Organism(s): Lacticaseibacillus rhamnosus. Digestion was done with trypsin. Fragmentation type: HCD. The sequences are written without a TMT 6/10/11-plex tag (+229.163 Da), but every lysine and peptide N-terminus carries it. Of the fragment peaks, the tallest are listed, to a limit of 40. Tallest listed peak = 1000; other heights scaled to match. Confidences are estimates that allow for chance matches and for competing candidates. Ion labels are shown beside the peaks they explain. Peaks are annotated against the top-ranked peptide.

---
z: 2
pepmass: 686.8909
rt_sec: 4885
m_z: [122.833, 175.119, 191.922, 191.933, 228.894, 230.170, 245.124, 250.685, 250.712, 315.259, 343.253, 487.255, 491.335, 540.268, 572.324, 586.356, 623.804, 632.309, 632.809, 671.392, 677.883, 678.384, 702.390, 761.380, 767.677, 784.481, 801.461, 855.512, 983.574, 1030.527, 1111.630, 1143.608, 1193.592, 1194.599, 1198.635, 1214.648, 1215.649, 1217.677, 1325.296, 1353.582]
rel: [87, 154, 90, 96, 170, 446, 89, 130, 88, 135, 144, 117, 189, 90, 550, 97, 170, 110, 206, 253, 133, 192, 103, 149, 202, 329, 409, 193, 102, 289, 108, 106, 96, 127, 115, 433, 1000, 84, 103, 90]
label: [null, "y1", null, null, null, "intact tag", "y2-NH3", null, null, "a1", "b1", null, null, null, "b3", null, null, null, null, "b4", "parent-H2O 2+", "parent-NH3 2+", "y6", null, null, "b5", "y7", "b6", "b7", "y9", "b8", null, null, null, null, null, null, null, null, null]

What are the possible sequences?
  LNDVLAQQSR	0.99

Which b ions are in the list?
b1, b3, b4, b5, b6, b7 and b8.

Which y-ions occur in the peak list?
y1, y6, y7 and y9.

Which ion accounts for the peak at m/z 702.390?
Peak at m/z 702.390, assigned y6: the last 6 residues (LAQQSR), charge 1+.

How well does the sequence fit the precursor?
Using the theoretical m/z of 686.8909, one obtains an error of -0.1 ppm.